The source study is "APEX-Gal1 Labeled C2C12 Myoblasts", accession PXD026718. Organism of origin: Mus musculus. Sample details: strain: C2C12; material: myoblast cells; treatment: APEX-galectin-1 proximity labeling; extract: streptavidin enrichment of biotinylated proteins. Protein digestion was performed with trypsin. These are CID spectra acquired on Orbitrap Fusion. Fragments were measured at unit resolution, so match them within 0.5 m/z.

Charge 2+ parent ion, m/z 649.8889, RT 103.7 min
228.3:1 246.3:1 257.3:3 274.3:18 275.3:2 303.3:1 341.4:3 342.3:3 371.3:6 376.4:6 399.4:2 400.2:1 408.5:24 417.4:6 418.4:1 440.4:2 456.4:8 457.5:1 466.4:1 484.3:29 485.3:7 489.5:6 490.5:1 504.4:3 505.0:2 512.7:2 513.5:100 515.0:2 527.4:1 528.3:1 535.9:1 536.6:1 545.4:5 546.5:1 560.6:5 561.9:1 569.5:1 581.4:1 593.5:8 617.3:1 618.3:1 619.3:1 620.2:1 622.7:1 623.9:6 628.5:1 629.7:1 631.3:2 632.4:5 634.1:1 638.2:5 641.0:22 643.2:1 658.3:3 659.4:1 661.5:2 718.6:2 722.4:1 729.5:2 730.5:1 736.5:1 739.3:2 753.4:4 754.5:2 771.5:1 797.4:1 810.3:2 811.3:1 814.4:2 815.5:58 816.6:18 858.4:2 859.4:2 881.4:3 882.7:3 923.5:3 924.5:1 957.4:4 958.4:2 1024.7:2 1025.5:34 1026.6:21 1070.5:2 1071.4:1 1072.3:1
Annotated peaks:
m/z 376.4: y1
m/z 489.5: y2
m/z 560.6: y3
m/z 661.5: y4
m/z 815.5: y6
m/z 408.5: y6²⁺
m/z 1025.5: y8
m/z 513.5: y8²⁺
m/z 593.5: y9²⁺
m/z 274.3: b2
m/z 371.3: b3
m/z 484.3: b4
m/z 739.3: b7
m/z 923.5: b9
m/z 456.4: a4
m/z 641.0: parent-H2O²⁺
m/z 485.3: b4 isotope
m/z 490.5: y2 isotope
m/z 816.6: y6 isotope
m/z 924.5: b9 isotope
m/z 1026.6: y8 isotope
Possible peptides:
  IC(cam)PLPGTALK(tmt): secure
Mods: carbamidomethylation on C2 and a TMT 6/10/11-plex tag on K10; Chemical formula: C56[13C]4H104N13[15N]O15S; Calculated mass: 1297.7631 Da; Mass error: +0.1 ppm; Protein's organism: Mus musculus; Stretches of unproven order: P5-G6